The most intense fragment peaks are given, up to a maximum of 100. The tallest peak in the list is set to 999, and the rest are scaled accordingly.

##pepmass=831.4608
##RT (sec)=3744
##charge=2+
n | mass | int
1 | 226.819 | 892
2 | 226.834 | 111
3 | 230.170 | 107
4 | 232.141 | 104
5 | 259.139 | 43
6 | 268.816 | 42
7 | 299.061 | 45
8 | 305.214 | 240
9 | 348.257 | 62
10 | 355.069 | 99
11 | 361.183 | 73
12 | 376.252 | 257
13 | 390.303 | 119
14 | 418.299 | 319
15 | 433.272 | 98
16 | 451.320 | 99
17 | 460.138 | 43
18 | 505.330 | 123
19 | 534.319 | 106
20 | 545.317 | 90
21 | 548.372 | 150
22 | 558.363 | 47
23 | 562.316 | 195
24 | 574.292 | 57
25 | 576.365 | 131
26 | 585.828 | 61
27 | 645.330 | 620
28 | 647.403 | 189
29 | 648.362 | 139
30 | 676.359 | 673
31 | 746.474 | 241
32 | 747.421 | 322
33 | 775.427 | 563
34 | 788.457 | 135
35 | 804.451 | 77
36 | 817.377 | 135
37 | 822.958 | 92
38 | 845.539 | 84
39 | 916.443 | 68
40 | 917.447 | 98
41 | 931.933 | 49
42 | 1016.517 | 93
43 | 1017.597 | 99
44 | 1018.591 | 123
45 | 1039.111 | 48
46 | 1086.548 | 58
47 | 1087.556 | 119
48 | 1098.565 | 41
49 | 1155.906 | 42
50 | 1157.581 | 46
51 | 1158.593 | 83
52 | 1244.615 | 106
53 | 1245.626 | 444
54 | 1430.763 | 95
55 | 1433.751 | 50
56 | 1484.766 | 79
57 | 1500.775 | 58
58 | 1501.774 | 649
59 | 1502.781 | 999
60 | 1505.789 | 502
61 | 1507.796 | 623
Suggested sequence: (tmtpro)-LSAAVVGDAAAAEGR
Estimated probability: 99%
Also possible: nothing close
Mass error: +0.1 ppm | Bonds covered: 10 of 14 | Taxon: Bdellovibrio bacteriovorus | Observed mass: 1660.907 Da | Residues the ladder does not order: G7-D8, G14-R15
Peak annotations:
- 645.330: y_7
- 418.299: b_1
- 746.474: b_5
- 305.214: intact tag
- 647.403: b_4
- 548.372: a_3
- 817.377: y_9
- 576.365: b_3
- 505.330: b_2
- 390.303: a_1
- 1244.615: y_14
- 232.141: y_2
- 1017.597: b_8
- 1430.763: b_13
- 845.539: b_6
- 361.183: y_3
- 916.443: y_10
- 1086.548: y_12
- 574.292: y_6
- 558.363: b_3-H2O
- 1157.581: y_13

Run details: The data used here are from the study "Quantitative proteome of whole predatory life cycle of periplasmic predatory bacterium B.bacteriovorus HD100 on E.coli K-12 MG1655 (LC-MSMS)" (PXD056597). Origin (species): Bdellovibrio bacteriovorus HD100. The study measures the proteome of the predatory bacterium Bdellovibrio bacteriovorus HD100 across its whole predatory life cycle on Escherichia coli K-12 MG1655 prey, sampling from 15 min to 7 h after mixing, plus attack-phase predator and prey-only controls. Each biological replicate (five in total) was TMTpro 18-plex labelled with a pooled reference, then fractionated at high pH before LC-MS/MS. Experimental condition: strain: HD100 and K-12 MG1655; material: cell pellet; genotype: wild type; medium: Ca/HEPES buffer. Digestion protease: trypsin. Instrument used: Orbitrap Fusion Lumos.